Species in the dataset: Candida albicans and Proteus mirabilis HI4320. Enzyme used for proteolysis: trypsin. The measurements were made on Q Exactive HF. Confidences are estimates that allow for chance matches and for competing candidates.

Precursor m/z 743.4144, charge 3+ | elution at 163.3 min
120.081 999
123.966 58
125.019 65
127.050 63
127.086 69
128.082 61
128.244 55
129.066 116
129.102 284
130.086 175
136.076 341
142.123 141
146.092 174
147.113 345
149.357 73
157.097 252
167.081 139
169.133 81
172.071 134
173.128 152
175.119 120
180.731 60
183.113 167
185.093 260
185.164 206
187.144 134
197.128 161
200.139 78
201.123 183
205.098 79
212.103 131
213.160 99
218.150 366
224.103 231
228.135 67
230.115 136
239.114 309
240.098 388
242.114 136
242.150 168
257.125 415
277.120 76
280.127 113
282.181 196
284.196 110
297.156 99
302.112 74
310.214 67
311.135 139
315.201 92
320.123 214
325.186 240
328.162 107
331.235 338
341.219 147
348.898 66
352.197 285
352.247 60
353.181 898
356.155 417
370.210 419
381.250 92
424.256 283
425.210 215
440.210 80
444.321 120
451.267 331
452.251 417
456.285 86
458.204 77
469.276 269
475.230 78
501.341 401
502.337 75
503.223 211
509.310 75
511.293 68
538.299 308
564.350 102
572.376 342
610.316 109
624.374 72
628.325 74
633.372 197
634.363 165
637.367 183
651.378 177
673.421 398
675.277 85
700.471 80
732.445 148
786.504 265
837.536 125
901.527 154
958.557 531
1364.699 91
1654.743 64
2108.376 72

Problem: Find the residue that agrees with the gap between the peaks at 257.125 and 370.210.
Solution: They sit 113.085 apart, and that matches leucine or isoleucine (L/I) (residue mass 113.084).

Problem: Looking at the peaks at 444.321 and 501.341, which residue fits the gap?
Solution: The separation is 57.020, consistent with glycine (G) at residue mass 57.021.

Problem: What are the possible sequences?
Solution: QQLVISVPSGNFGDLTAGLLAK [99%]

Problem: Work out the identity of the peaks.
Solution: 120.08 immonium F, 353.18 b3-NH3, 958.56 y10, 370.21 b3, 356.16 internal PSGN, 452.25 b4-NH3, 257.13 b2, 501.34 y5, 673.42 y7, 240.10 b2-NH3, 218.15 y2, 147.11 y1, 572.38 y6, 331.24 y3, 451.27 y9++, 239.11 b2-H2O, 352.20 b3-H2O, 129.10 y1-H2O, 469.28 b4, 786.50 y8, 185.09 internal PS, 157.10 internal PS-CO, 224.10 internal PSG-H2O, 320.12 internal FGD, 503.22 internal PSGNF, 185.16 internal LV-CO, 201.12 y2-NH3, 651.38 b6-H2O, 130.09 y1-NH3, 242.15 internal QL, 197.13 internal VP, 901.53 y9, 341.22 internal QLV, 167.08 internal PS-H2O, 230.12 internal TAG, 242.11 internal PSG, 172.07 internal GN, 212.10 internal TAG-H2O, 444.32 y4, 129.07 internal AG, 284.20 internal GLL, 564.35 b5-H2O, 213.16 internal LV, 169.13 internal VP-CO, 205.10 internal FG, 200.14 y2-H2O

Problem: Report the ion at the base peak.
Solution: The peak at m/z 120.081 is the ion immonium F, which here means the immonium ion of phenylalanine.

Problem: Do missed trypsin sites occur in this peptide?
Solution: The peptide contains none.

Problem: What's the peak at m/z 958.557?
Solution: That's y10 at m/z 958.557, in other words the last 10 residues (GDLTAGLLAK), charge 1+.